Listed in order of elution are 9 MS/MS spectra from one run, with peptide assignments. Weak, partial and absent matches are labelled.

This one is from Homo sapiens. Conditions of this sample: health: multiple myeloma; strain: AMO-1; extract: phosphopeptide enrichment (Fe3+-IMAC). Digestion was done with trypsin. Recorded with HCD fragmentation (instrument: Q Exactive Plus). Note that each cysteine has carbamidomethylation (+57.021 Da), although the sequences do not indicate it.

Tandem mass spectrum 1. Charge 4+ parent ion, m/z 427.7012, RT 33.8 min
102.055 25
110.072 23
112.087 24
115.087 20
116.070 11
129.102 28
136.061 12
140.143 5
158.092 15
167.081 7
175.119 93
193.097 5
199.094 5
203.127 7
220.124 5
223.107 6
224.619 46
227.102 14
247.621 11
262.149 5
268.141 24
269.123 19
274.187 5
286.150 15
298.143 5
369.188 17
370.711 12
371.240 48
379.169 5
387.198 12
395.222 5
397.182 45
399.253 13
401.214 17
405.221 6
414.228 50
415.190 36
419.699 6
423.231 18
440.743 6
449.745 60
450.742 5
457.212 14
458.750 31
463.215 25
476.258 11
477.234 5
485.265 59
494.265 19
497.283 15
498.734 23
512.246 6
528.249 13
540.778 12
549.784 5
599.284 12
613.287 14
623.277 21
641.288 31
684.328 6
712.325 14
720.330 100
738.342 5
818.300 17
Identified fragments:
- y1, 175.119
- y2, 274.187
- y3, 371.240
- y7^2, 419.699
- y8^2, 463.215
- y9^2, 498.734
- b2, 286.150
- b3, 415.190
- b4, 512.246
- b5, 641.288
- b6, 712.325
- y1-NH3, 158.092
- y5-H3PO4, 497.283
- y7-H3PO4^2, 370.711
- y8-H3PO4^2, 414.228
- y9-H3PO4^2, 449.745
- y10-H3PO4^2, 485.265
- y11-H3PO4^2, 549.784
- b2-H2O, 268.141
- b2-NH3, 269.123
- b3-H2O, 397.182
- b3-H2O^2, 199.094
- b4-H2O^2, 247.621
- b5-H2O, 623.277
- a1, 102.055
- a3, 387.198
- a6, 684.328
- int. EP, 227.102
- Imm-R-NH3, 112.087
Sequences that fit:
* EREPEAASSRGS[Phospho]PVR (fairly high, 95%)
Calculated mass: 1706.7737 Da
Precursor error: +1.2 ppm
Share of listed intensity explained: 58%
Organism: Homo sapiens
Measured neutral mass: 1706.776 Da

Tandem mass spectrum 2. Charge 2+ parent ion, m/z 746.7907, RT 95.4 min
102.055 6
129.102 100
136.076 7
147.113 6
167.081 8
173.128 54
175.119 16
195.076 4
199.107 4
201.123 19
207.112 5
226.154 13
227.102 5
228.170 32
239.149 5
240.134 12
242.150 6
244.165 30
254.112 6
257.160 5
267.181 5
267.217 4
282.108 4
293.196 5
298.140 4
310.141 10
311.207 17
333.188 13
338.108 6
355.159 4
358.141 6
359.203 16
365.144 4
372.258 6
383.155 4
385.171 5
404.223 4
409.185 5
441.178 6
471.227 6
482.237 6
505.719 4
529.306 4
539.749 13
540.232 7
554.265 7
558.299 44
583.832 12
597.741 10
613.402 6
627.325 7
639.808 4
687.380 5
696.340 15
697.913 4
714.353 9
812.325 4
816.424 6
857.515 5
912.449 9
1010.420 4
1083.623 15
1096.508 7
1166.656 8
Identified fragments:
- y1, 175.119
- y3, 333.188
- y4, 404.223
- y6, 558.299
- y8, 812.325
- y10, 1010.420
- y10^2, 505.719
- b2, 201.123
- y7-H3PO4, 627.325
- y8-H3PO4, 714.353
- y10-H3PO4, 912.449
- y11-H3PO4^2, 540.232
- y12-H3PO4^2, 597.741
- b3-H2O, 298.140
- b4-H3PO4, 385.171
- a2, 173.128
Sequences that fit:
* SLDS[Phospho]PTSS[Phospho]PGAGTR (fairly high, 95%)
Calculated mass: 1491.5644 Da
Precursor error: +1.6 ppm
Share of listed intensity explained: 31%
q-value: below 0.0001
Organism: Homo sapiens
Measured neutral mass: 1491.567 Da

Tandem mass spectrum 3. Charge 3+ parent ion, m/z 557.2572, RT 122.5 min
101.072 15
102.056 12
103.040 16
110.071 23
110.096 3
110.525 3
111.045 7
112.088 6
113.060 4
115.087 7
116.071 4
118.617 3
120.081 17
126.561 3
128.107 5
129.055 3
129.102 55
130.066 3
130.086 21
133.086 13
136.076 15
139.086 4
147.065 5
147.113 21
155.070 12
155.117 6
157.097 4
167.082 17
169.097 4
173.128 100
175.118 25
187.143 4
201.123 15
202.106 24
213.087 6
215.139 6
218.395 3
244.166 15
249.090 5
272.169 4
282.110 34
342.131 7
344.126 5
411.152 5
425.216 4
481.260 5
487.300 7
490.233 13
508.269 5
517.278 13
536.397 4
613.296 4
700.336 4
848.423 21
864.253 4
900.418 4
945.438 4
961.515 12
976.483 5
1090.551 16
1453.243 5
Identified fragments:
- y1, 147.113
- y4, 490.233
- y7, 848.423
- y8, 961.515
- y8^2, 481.260
- y9, 1090.551
- b2, 201.123
- y1-H2O, 129.102
- y1-NH3, 130.086
- a2, 173.128
- int. PDE, 342.131
- int. PMD, 344.126
- Imm-E, 102.056
- Imm-R-NH3, 112.088
Sequences that fit:
* TVS[Phospho]PDEITTRPMDK (fairly high, 90%)
Calculated mass: 1668.7430 Da
Precursor error: +4.0 ppm
Share of listed intensity explained: 44%
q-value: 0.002
Organism: Homo sapiens
Measured neutral mass: 1668.750 Da

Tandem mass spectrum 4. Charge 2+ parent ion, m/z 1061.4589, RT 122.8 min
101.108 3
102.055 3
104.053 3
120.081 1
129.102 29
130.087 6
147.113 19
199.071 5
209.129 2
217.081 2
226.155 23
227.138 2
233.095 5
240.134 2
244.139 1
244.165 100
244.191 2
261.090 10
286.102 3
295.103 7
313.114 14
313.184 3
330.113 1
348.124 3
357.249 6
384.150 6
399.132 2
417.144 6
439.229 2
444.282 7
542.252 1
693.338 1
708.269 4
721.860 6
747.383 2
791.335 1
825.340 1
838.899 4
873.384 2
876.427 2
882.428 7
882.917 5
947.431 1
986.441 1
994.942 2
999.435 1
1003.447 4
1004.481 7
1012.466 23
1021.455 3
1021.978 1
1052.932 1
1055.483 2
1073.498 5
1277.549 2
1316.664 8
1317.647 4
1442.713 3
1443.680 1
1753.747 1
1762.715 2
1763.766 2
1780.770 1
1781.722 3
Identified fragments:
- y1, 147.113
- y2, 244.165
- y3, 357.249
- y4, 444.282
- y7, 747.383
- y8, 876.427
- y9, 1004.481
- y12, 1316.664
- b2, 261.090
- b3, 348.124
- y1-H2O, 129.102
- y1-NH3, 130.087
- y2-H2O, 226.155
- y2-NH3, 227.138
- y13-H3PO4^2, 693.338
- y14-H3PO4, 1442.713
- y14-H3PO4^2, 721.860
- y16-H3PO4^2, 838.899
- y17-H3PO4^2, 882.428
- b3-H2O, 330.113
- b4-H2O, 417.144
- b7-H3PO4, 708.269
- b12-H3PO4, 1277.549
- b17-H3PO4, 1780.770
- a2, 233.095
- p-H3PO4^2, 1012.466
- p-NH3^2, 1052.932
- int. ES-H2O, 199.071
- int. ES, 217.081
- int. PSK, 313.184
- Imm-K, 101.108
- Imm-E, 102.055
- Imm-M, 104.053
- Imm-F, 120.081
Sequences that fit:
* MESSFGS[Phospho]PSKQESSESLPK (high, 98%)
Calculated mass: 2120.8973 Da
Precursor error: +2.8 ppm
Share of listed intensity explained: 78%
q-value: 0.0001
Organism: Homo sapiens
Measured neutral mass: 2120.903 Da

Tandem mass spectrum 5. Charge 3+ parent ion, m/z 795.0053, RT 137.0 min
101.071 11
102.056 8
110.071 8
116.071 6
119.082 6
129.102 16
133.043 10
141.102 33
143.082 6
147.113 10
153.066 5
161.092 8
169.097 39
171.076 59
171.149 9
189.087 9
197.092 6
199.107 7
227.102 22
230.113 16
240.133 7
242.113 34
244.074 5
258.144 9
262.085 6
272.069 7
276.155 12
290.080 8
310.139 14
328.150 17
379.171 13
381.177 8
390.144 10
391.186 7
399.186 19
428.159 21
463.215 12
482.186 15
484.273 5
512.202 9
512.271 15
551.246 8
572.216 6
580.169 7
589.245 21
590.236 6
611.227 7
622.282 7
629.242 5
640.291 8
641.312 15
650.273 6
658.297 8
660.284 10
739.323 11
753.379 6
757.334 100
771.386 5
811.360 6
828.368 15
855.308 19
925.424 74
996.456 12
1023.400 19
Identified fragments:
- y1, 147.113
- y2, 276.155
- y3, 391.186
- y7, 855.308
- y7^2, 428.159
- y9, 1023.400
- y9^2, 512.202
- b2, 189.087
- b7, 658.297
- b8, 771.386
- y1-H2O, 129.102
- y2-H2O, 258.144
- y5-H3PO4, 589.245
- y6-H3PO4, 660.284
- y7-H3PO4, 757.334
- y7-H3PO4^2, 379.171
- y8-H3PO4, 828.368
- y9-H3PO4, 925.424
- y9-H3PO4^2, 463.215
- y10-H3PO4, 996.456
- b2-H2O, 171.076
- b3-H2O, 242.113
- b7-H2O, 640.291
- b8-H2O, 753.379
- a2, 161.092
- int. AP-CO, 141.102
- int. AP, 169.097
- int. PE-CO, 199.107
- int. PE, 227.102
- int. TQ, 230.113
- int. APA, 240.133
- int. CT-H2O, 244.074
- int. CT, 262.085
- int. EC-H2O, 272.069
- int. EC, 290.080
- int. PET-H2O, 310.139
- int. PET, 328.150
- int. CTQ, 390.144
- int. TAPE, 399.186
- int. PETAI, 512.271
- int. PETAIE, 641.312
- Imm-Q, 101.071
- Imm-E, 102.056
- Imm-C(cam), 133.043
Sequences that fit:
* STAPETAIECTQAPAPAS[Phospho]EDEK (high, 99%)
Calculated mass: 2381.9934 Da
Precursor error: +0.3 ppm
Share of listed intensity explained: 84%
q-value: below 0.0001
Organism: Homo sapiens
Measured neutral mass: 2381.994 Da

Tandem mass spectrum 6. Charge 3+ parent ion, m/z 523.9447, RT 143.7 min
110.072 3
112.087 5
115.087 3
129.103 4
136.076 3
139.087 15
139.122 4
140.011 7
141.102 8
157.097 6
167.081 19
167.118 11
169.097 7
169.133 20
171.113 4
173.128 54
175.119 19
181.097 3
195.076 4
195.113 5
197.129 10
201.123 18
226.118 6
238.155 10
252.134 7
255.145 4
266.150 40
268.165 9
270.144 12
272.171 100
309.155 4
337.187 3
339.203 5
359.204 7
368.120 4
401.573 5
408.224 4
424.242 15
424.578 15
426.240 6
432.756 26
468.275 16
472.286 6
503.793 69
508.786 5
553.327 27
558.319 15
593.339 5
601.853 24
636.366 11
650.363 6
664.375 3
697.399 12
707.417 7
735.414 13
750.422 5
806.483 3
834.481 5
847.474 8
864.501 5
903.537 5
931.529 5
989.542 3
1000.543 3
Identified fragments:
- y1, 175.119
- y2, 272.171
- y7, 864.501
- y7^2, 432.756
- y8^2, 468.275
- y9^2, 503.793
- y10^2, 553.327
- y11^2, 601.853
- y11^3, 401.573
- b2, 201.123
- b3, 368.120
- y2-NH3, 255.145
- y6-NH3, 750.422
- y7-NH3, 847.474
- y7-NH3^2, 424.242
- y9-NH3, 989.542
- y11-NH3^2, 593.339
- y12-H3PO4^2, 636.366
- b3-H3PO4, 270.144
- a2, 173.128
- int. AP-CO, 141.102
- int. PP-CO, 167.118
- int. AP, 169.097
- int. PV-CO, 169.133
- int. VA, 171.113
- int. PP, 195.113
- int. PV, 197.129
- int. APP, 266.150
- int. PVA, 268.165
- int. AAPP, 337.187
- int. PVAA, 339.203
- Imm-R-NH3, 112.087
Sequences that fit:
* SLS[Phospho]PVAAPPLREPR (high, 99%)
Calculated mass: 1568.8076 Da
Precursor error: +3.0 ppm
Share of listed intensity explained: 72%
Organism: Homo sapiens
Measured neutral mass: 1568.812 Da

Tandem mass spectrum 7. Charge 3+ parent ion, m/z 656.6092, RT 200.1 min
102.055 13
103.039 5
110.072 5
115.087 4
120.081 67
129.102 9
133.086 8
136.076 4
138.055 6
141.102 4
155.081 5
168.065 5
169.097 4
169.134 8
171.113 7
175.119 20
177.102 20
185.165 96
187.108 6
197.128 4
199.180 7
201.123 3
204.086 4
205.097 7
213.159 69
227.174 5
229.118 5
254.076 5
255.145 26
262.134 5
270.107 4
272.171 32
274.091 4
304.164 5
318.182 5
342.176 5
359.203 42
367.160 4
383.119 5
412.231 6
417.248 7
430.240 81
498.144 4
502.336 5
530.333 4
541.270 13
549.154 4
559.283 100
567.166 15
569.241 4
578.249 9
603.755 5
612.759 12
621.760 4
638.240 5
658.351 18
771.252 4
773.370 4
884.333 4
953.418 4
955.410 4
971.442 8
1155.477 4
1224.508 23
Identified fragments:
- y1, 175.119
- y2, 272.171
- y3, 359.203
- y4, 430.240
- y5, 559.283
- y6, 658.351
- y7, 773.370
- b2, 213.159
- b5, 530.333
- y2-NH3, 255.145
- y3-NH3, 342.176
- y4-H2O, 412.231
- y5-H2O, 541.270
- y9-H3PO4, 971.442
- a2, 185.165
- a5, 502.336
- int. LG, 171.113
- int. GF-CO, 177.102
- int. LL-CO, 199.180
- int. VE-CO, 201.123
- int. GF, 205.097
- int. LL, 227.174
- int. VE, 229.118
- int. LGF, 318.182
- Imm-E, 102.055
- Imm-F, 120.081
Sequences that fit:
* VLLGFS[Phospho]SDES[Phospho]DVEASPR (low, 60%)
* VLLGFSS[Phospho]DES[Phospho]DVEASPR (very low, 30%)
* VLLGFS[Phospho]S[Phospho]DESDVEASPR (very low, 10%)
Positional isomers that this scan does not fully resolve.
Organism: Homo sapiens
Measured neutral mass: 1966.806 Da

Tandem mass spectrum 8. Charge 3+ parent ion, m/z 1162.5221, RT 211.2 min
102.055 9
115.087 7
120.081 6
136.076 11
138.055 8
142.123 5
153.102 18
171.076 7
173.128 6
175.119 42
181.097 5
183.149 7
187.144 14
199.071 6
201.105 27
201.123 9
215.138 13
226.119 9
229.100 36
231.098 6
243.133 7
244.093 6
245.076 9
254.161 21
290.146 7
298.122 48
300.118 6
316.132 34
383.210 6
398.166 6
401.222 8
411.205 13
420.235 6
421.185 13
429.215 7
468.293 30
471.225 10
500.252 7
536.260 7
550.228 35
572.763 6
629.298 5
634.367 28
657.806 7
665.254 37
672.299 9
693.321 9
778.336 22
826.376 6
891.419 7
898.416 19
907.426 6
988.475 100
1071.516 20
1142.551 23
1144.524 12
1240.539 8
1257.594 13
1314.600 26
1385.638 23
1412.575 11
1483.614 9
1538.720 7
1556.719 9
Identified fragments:
- y1, 175.119
- y2, 290.146
- y3, 421.185
- y4, 550.228
- y5, 665.254
- y6, 778.336
- y7, 891.419
- y8, 988.475
- y12, 1412.575
- y13, 1483.614
- b2, 215.138
- b4, 468.293
- b10, 1144.524
- b10^2, 572.763
- b11, 1257.594
- y9-H3PO4, 1071.516
- y9-H3PO4^2, 536.260
- y10-H3PO4, 1142.551
- y12-H3PO4, 1314.600
- y12-H3PO4^2, 657.806
- y13-H3PO4, 1385.638
- y13-H3PO4^2, 693.321
- y17-H3PO4^2, 907.426
- b6-H3PO4, 634.367
- b8-H2O, 898.416
- b14-H2O, 1556.719
- a2, 187.144
- int. SI-CO, 173.128
- int. PM-CO, 201.105
- int. SI, 201.123
- int. PM, 229.100
- int. IE, 243.133
- int. AGD, 244.093
- int. DE, 245.076
- int. PR, 254.161
- int. SPM-H2O, 298.122
- int. SPM, 316.132
- int. SPMI, 429.215
- int. PMIE, 471.225
- int. PMSIA, 500.252
- Imm-E, 102.055
Sequences that fit:
* LTPRPS[Phospho]PSPMIESTPMSIAGDAT[Phospho]PLLDEMDR (fairly high, 85%)
* LTPRPSPS[Phospho]PMIESTPMSIAGDAT[Phospho]PLLDEMDR (very low, 10%)
Positional isomers that this scan does not fully resolve.
Calculated mass: 3484.5367 Da
Precursor error: +2.2 ppm
Share of listed intensity explained: 82%
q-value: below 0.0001
Organism: Homo sapiens
Measured neutral mass: 3484.544 Da

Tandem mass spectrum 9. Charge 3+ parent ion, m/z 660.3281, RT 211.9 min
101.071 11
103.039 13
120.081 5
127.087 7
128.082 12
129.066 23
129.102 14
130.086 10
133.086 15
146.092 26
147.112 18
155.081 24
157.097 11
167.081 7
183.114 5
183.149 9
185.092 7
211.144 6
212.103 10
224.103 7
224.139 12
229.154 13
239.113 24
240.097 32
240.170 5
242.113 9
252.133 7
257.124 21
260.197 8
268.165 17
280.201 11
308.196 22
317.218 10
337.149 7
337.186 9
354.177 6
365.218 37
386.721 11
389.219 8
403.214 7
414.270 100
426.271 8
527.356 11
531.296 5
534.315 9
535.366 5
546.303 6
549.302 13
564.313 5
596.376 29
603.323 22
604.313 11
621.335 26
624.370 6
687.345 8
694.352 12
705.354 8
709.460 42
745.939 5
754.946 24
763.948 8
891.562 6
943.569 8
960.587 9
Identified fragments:
- y1, 147.112
- y2, 260.197
- y3, 317.218
- y4, 414.270
- y5, 527.356
- y6, 694.352
- b2, 257.124
- b3, 354.177
- b5, 564.313
- b6, 621.335
- y1-H2O, 129.102
- y1-NH3, 130.086
- y6-H3PO4, 596.376
- y7-H3PO4, 709.460
- b2-H2O, 239.113
- b2-NH3, 240.097
- b3-NH3, 337.149
- b5-H2O, 546.303
- b6-H2O, 603.323
- b6-NH3, 604.313
- a1, 101.071
- int. GP-CO, 127.087
- int. GP, 155.081
- int. PS-CO, 157.097
- int. PS-H2O, 167.081
- int. PL-CO, 183.149
- int. PS, 185.092
- int. PL, 211.144
- int. GPS-H2O, 224.103
- int. GPS, 242.113
- int. PLG, 268.165
- int. PPL, 308.196
- int. PPLG, 365.218
- int. PPLGPS, 549.302
Sequences that fit:
* QQPPLGPSS[Phospho]SLLS[Phospho]LPGLK (low, 45%)
* QQPPLGPSSS[Phospho]LLS[Phospho]LPGLK (very low, 35%)
* QQPPLGPS[Phospho]SSLLS[Phospho]LPGLK (very low, 15%)
Positional isomers that this scan does not fully resolve.
Organism: Homo sapiens
Measured neutral mass: 1977.962 Da